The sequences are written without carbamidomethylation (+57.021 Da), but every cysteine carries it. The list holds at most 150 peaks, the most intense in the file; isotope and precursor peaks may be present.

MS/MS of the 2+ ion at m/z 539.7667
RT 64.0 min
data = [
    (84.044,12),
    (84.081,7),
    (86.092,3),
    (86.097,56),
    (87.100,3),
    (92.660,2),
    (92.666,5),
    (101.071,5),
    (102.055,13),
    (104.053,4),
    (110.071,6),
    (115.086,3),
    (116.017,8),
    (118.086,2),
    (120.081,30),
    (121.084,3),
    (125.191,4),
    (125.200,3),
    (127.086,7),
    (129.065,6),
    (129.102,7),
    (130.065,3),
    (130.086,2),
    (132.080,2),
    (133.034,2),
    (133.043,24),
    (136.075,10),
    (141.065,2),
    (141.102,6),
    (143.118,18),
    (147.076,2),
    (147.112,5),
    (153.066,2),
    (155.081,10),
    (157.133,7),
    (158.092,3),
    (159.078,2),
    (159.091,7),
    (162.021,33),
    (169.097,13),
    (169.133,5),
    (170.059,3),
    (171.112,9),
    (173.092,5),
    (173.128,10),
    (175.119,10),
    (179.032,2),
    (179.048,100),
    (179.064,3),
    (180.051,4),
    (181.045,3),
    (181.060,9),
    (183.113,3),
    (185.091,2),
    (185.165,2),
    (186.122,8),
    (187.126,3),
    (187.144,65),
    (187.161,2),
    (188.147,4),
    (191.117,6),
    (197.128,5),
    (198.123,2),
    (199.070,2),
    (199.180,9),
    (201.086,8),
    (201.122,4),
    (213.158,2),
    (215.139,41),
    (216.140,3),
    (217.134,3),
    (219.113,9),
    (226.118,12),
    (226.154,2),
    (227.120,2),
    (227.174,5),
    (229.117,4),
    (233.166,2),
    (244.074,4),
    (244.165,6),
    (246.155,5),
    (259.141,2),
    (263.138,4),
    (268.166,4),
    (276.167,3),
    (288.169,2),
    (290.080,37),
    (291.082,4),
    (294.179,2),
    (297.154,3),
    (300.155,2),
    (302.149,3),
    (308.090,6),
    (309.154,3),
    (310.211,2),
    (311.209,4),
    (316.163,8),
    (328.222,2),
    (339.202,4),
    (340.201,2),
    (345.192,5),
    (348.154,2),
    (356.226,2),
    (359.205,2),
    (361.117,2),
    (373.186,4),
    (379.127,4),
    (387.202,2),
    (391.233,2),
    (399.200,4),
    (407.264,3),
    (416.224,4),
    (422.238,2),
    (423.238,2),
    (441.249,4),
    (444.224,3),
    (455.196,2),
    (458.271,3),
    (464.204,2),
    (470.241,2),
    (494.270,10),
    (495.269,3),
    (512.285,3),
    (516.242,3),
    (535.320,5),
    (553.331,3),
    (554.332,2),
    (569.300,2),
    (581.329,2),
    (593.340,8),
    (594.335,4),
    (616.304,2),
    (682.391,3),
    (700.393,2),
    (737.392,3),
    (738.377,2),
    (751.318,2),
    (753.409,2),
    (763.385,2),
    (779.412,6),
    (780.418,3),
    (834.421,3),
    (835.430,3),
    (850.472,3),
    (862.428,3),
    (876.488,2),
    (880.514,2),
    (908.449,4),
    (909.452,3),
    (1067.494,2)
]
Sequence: TLLGPAFAEC, probability 99%
Monoisotopic mass: 1077.5165 Da
Precursor mass error: +2.2 ppm
Matched intensity: 59%
Bonds covered: 6 of 9
Protein match: Mucin-5B (MUC5B, Q9HC84)
Position in protein: 265-274
Matched peaks:
84.04 → immonium E-H2O
86.10 → immonium L/I
87.10 → immonium L/I isotope
102.06 → immonium E
120.08 → immonium F
121.08 → immonium F isotope
127.09 → int. GP-CO
133.04 → immonium C(cam)
141.10 → int. PA-CO
143.12 → int. LG-CO
155.08 → int. GP
169.10 → int. PA
171.11 → int. LG
173.09 → int. AE-CO
179.05 → y1
180.05 → y1 isotope
187.14 → a2
188.15 → a2 isotope
191.12 → int. AF-CO
197.13 → b2-H2O
199.18 → int. LL-CO
201.09 → int. AE
215.14 → b2
216.14 → b2 isotope
219.11 → int. AF
226.12 → int. GPA
227.12 → int. GPA isotope
227.17 → int. LL
268.17 → int. LGP
290.08 → y2-H2O
291.08 → y2-H2O isotope
308.09 → y2
310.21 → b3-H2O
316.16 → int. PAF
328.22 → b3
339.20 → int. LGPA
348.15 → int. FAE
361.12 → y3-H2O
373.19 → int. GPAF
379.13 → y3
387.20 → int. PAFA
516.24 → int. PAFAE
535.32 → b6-H2O
553.33 → b6
554.33 → b6 isotope
682.39 → b7-H2O

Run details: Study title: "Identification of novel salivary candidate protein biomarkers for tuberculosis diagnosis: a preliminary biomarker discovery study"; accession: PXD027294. The sample originates from Homo sapiens. Proteins were subjected to digestion with trypsin. Spectra from Q Exactive, fragmentation method HCD.